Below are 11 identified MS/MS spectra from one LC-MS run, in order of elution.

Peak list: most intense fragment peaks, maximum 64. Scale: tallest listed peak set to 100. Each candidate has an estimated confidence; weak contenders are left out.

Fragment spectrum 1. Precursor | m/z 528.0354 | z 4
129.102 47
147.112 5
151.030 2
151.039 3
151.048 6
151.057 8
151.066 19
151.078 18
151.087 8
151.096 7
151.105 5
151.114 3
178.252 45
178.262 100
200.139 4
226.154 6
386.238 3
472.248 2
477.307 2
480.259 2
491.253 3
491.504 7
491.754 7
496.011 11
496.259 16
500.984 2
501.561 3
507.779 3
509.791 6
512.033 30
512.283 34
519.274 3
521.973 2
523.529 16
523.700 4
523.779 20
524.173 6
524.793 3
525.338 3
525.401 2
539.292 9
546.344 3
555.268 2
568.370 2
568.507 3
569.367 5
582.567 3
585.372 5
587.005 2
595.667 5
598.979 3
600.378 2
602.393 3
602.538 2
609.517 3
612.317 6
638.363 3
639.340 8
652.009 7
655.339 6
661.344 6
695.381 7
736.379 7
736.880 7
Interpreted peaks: 129.102 y1-18, 147.112 y1, 151.078 y3-18^2, 472.248 y11^3, 491.253 y12^3, 512.033 parent-64^4, 512.283 parent-64^4 iso1, 523.529 parent-18^4, 523.779 parent-17^4, 539.292 b5, 612.317 y5, 638.363 b6, 639.340 y10^2, 695.381 b7, 736.379 y12^2, 736.880 y12^2 iso1
Potential peptides:
#1 RPPTSVGHYKM(ox)VKHRGDK (very likely)
PTMs: oxidation on M11
Precursor error: +3.0 ppm
From protein: Beta-1,4-galactosyltransferase 3 (B4GALT3, O60512)

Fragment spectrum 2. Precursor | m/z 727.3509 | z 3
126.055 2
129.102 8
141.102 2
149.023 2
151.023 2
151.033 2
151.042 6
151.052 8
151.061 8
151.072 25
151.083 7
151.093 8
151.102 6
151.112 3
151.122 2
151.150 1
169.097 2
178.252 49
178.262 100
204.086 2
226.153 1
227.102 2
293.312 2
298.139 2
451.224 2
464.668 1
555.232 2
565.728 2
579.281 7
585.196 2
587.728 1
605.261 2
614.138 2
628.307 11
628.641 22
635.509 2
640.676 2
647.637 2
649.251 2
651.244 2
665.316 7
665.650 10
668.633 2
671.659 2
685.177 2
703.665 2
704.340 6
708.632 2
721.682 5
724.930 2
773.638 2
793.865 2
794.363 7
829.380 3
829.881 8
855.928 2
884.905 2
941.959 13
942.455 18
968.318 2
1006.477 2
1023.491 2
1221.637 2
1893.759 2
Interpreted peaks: 141.102 a2, 169.097 b2, 298.139 b3, 579.281 y10^2, 628.307 y16^3, 628.641 y16^3 iso1, 721.682 parent-17^3, 793.865 y13^2, 829.380 y14^2, 884.905 y15-17^2, 941.959 y16^2, 942.455 y16^2 iso1, 1006.477 y17^2, 1023.491 b9
Potential peptides:
#1 APEPKAHYEPADRAREVED (very likely)
PTMs: none
Precursor error: +0.7 ppm
From protein: Mitogen-activated protein kinase kinase kinase kinase 4 (MAP4K4, O95819)

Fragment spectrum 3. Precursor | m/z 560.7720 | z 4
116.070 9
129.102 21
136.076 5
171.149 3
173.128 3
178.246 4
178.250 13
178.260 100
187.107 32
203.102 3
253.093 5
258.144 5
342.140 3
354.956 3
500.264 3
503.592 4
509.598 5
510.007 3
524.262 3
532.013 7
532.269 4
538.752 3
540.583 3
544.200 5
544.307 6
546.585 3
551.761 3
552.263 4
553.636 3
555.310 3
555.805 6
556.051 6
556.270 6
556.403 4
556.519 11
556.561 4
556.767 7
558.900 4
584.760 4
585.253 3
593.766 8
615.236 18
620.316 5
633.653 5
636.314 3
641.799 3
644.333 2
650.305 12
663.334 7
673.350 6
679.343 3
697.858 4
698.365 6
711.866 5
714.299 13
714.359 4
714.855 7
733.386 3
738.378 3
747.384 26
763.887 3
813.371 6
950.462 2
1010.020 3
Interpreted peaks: 136.076 imm(Y), 253.093 b2, 258.144 internal VAS, 342.140 y3, 509.598 b12^3, 532.013 y18^4, 532.269 y18^4 iso1, 544.200 y5, 556.270 parent-18^4, 556.519 parent-17^4, 556.767 parent-17^4 iso1, 584.760 b9-18^2, 585.253 b9-17^2, 593.766 b9^2, 615.236 y6, 620.316 y16^3, 633.653 b16^3, 641.799 b10-17^2, 650.305 b10^2, 663.334 y17^3, 673.350 y12^2, 679.343 b17^3, 714.299 y7, 714.359 b11^2, 763.887 b12^2, 813.371 y8
Potential peptides:
#1 DHEKRDNYQIKVVASDHGE (near certain)
PTMs: none
Precursor error: -1.3 ppm
From protein: Protocadherin Fat 1 (FAT1, Q14517)

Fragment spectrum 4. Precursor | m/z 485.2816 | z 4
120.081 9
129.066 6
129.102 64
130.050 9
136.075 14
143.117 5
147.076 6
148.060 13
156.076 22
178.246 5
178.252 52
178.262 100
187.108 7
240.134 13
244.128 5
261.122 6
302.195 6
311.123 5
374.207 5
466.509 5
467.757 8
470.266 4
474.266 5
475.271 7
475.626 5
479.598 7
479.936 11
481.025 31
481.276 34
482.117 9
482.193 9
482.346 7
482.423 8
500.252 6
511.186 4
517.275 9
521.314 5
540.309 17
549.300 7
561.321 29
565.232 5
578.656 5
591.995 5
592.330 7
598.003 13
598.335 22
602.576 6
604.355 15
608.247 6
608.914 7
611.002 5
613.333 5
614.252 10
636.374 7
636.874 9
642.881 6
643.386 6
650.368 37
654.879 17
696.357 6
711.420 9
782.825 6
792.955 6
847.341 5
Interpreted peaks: 120.081 b2-18^2, 130.050 y1-18, 136.075 imm(Y), 148.060 y1, 240.134 b2-17, 311.123 y2, 374.207 internal PYI, 481.025 parent-17^4, 481.276 parent-17^4 iso1, 500.252 b4-17, 517.275 b4, 540.309 y9^2, 549.300 internal KEKY, 561.321 y14^3, 604.355 y10^2, 613.333 b5-17, 654.879 y11^2, 696.357 y5, 711.420 y12^2, 792.955 y13^2
Potential peptides:
#1 KQPYITKAAKLKEKYE (near certain)
PTMs: none
Precursor error: -0.7 ppm
From protein: High mobility group protein B3 (HMGB3, O15347)

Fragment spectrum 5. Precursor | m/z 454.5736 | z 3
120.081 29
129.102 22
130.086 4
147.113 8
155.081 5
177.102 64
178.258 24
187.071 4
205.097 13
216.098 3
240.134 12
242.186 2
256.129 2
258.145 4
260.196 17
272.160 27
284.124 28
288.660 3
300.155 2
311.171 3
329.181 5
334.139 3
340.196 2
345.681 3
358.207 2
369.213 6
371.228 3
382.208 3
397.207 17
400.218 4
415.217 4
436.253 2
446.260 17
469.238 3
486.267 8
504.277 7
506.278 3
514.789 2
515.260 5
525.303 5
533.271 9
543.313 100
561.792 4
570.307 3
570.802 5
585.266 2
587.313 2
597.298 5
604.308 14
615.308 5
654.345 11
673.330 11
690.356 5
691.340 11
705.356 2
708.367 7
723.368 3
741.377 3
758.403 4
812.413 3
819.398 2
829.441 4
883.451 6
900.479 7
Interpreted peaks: 120.081 imm(F), 129.102 y1-18, 130.086 y1-17, 147.113 y1, 155.081 internal PG, 177.102 a2, 187.071 internal GE, 205.097 b2, 216.098 internal SQ, 240.134 internal EK-18, 242.186 y2-18, 258.145 internal EK, 260.196 y2, 272.160 y5^2, 284.124 internal PGE, 300.155 internal GEL, 311.171 internal EKA-18, 329.181 internal EKA, 334.139 b3, 358.207 internal KAAS, 371.228 y3-18, 397.207 internal PGEL, 400.218 internal EKAA, 446.260 y4, 506.278 y10-17^2, 514.789 y10^2, 515.260 b5-18, 525.303 y5-18, 533.271 b5, 543.313 y5, 570.307 y11-18^2, 570.802 y11-17^2, 604.308 b6, 654.345 y6-17, 673.330 b7-18, 691.340 b7, 741.377 y7-17, 758.403 y7, 812.413 y8-17, 819.398 b8, 829.441 y8, 883.451 y9-17, 900.479 y9
Potential peptides:
#1 GFEKAASQPGELK (near certain)
PTMs: none
Precursor error: +0.2 ppm
From protein: Carboxypeptidase E (CPE, P16870)

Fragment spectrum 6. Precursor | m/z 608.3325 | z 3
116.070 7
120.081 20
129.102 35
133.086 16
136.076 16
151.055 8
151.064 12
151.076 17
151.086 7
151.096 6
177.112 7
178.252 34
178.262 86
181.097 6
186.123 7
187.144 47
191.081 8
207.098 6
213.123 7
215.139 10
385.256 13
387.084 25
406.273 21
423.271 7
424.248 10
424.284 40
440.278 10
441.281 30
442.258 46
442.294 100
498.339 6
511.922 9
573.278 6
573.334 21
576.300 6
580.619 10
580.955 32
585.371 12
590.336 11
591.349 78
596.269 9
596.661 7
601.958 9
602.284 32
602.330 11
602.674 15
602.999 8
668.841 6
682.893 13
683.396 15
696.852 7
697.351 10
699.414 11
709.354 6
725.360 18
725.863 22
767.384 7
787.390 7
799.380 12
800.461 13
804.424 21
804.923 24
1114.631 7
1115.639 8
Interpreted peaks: 385.256 y3, 498.339 y4, 585.371 y5, 596.269 b5, 602.330 parent-18^3, 682.893 y11^2, 683.396 y11^2 iso1, 699.414 y6, 709.354 b6, 800.461 y7, 1114.631 y9, 1115.639 y9 iso1
Potential peptides:
#1 EDTIHIWKTNSLPLR (very likely)
PTMs: none
Precursor error: +1.1 ppm
From protein: Plexin-B2 (PLXNB2, O15031)

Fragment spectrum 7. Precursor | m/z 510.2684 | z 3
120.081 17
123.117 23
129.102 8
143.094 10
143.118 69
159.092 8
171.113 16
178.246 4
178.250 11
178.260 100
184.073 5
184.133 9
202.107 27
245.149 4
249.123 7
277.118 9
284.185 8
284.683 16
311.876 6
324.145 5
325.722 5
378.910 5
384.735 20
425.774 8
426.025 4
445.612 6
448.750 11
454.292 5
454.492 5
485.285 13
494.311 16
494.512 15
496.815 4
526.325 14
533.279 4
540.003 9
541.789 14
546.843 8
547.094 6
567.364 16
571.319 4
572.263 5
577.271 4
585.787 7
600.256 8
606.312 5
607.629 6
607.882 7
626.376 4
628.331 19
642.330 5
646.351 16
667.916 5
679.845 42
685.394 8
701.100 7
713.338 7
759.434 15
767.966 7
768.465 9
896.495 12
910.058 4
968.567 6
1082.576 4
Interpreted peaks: 120.081 imm(F), 143.118 a2, 159.092 imm(W), 171.113 b2, 448.750 y9^2, 533.279 y10-17^2, 541.789 y10^2, 600.256 internal FEWH, 606.312 y11^2, 646.351 y7, 679.845 y12^2, 759.434 y8, 896.495 y9, 1082.576 y10
Potential peptides:
#1 AVFEWHITKGGNIG (very likely)
PTMs: none
Precursor error: -0.0 ppm
From protein: Peroxisomal multifunctional enzyme type 2 (HSD17B4, P51659)

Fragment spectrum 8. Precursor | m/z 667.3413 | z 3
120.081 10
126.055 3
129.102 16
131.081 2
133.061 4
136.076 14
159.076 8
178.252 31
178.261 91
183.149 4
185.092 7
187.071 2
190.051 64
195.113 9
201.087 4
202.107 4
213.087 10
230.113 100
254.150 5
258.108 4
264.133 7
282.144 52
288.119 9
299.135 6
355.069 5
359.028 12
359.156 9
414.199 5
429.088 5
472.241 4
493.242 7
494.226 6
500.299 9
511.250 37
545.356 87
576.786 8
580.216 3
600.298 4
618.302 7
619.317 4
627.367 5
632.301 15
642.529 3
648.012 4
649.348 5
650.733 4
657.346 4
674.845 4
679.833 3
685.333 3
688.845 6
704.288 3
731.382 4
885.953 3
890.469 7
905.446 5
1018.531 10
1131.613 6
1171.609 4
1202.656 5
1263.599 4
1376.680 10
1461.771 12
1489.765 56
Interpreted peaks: 131.081 a2, 133.061 y1, 136.076 imm(Y), 159.076 b2, 213.087 y2-17, 230.113 y2, 258.108 internal GEA, 264.133 internal PPS-18, 282.144 internal PPS, 288.119 b3, 299.135 y3-18, 359.156 b4, 414.199 y4, 472.241 b5, 493.242 y5-18, 494.226 y5-17, 511.250 y5, 600.298 b6, 632.301 b11^2, 679.833 b12-18^2, 688.845 b12^2, 885.953 b16^2, 1263.599 b11, 1376.680 b12, 1461.771 a13, 1489.765 b13
Potential peptides:
#1 TGEALQYTRDQLLPPSPN (near certain)
PTMs: none
Precursor error: +0.5 ppm
From protein: Collagen alpha-1(VI) chain (COL6A1, P12109)

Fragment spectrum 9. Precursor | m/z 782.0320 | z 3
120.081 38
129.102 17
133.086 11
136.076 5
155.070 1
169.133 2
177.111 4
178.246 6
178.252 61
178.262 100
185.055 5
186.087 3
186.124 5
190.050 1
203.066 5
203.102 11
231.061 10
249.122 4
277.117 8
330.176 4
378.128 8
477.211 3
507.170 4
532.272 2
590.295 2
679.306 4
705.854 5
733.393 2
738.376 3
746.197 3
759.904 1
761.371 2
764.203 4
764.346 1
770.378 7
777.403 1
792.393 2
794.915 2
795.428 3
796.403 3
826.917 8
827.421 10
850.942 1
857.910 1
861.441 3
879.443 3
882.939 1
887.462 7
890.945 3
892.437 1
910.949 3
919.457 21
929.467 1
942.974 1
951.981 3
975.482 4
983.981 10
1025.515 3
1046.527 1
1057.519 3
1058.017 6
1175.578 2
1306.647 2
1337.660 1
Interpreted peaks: 120.081 imm(F), 203.066 a2, 203.102 y2, 231.061 b2, 330.176 internal SGGK, 378.128 b3, 507.170 b4, 532.272 y6, 679.306 y7, 705.854 y13^2, 738.376 y14-64^2, 761.371 y14-18^2, 770.378 y14^2, 792.393 y8, 794.915 y15-64^2, 826.917 y15^2, 827.421 y15^2 iso1, 887.462 y9-18, 890.945 y16^2, 910.949 y17-17^2, 919.457 y17^2, 951.981 y18-64^2, 983.981 y18^2, 1025.515 y19-64^2, 1057.519 y19^2, 1058.017 y19^2 iso1, 1306.647 y12-17
Potential peptides:
#1 DDFEGQLESDRFLLM(ox)SGGKPS (near certain)
PTMs: oxidation on M15
Precursor error: +2.3 ppm
From protein: Reelin (RELN, P78509)

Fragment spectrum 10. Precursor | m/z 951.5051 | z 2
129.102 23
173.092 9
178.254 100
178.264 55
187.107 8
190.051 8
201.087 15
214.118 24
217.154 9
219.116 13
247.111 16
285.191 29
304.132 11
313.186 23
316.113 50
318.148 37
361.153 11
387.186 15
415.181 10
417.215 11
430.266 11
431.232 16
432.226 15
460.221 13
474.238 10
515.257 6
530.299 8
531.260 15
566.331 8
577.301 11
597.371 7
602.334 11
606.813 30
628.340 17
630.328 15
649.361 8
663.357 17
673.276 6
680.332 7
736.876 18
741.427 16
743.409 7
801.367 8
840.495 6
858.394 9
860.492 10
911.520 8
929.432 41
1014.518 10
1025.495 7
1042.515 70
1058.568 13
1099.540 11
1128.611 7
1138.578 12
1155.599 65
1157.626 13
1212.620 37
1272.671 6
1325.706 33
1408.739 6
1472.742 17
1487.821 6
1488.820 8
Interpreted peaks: 173.092 a2, 201.087 b2, 214.118 internal VGG, 217.154 y2, 219.116 internal M(ox)V-28, 247.111 internal M(ox)V, 304.132 internal M(ox)VG, 313.186 y4-18, 316.113 b3, 318.148 internal GLM(ox), 361.153 internal M(ox)VGG, 387.186 a4, 415.181 b4, 417.215 internal GLM(ox)V, 430.266 y5, 431.232 internal IGLM(ox), 577.301 y6, 606.813 b13^2, 663.357 b14^2, 673.276 b7, 736.876 b15^2, 801.367 b8, 858.394 b9, 860.492 y9, 929.432 b10, 1014.518 a11, 1025.495 b11-17, 1042.515 b11, 1138.578 b12-17, 1155.599 b12, 1212.620 b13, 1325.706 b14, 1408.739 b15-64, 1472.742 b15, 1487.821 y16, 1488.820 y16 iso1
Potential peptides:
#1 AEDVGSNKGAIIGLM(ox)VGGVV (near certain)
PTMs: oxidation on M15
Precursor error: +1.5 ppm
From protein: Amyloid-beta precursor protein (APP, P05067)

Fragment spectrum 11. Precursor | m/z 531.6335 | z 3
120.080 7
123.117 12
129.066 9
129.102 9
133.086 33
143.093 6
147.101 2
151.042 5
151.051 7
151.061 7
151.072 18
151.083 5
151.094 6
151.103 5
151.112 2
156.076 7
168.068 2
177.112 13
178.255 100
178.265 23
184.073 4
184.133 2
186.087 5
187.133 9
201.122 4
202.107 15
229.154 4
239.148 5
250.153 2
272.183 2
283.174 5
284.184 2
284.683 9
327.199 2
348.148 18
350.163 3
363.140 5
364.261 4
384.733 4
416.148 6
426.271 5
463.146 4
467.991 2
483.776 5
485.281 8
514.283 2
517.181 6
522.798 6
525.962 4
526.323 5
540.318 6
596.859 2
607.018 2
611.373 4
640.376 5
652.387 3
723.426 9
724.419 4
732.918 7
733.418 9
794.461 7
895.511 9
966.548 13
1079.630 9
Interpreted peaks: 129.066 b2, 156.076 y1, 186.087 b3, 483.776 y9^2, 525.962 parent-17^3, 540.318 y10^2, 596.859 y11^2, 640.376 y12^2, 652.387 y5, 723.426 y6, 732.918 y15^2, 733.418 y15^2 iso1, 794.461 y7, 895.511 y8, 966.548 y9, 1079.630 y10
Potential peptides:
#1 GAGGASILATAANLLRH (near certain)
PTMs: none
Precursor error: -0.5 ppm
From protein: Transmembrane protein 127 (TMEM127, O75204)

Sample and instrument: Sample origin: Homo sapiens. Experimental condition: material: brain tumor tissue; clinical group: medulloblastoma; extract: HLA class II immunoprecipitation (Tü39 and L243). Digestion protocol: none (no protease). Fragmentation by HCD; spectra measured on Orbitrap Fusion Lumos.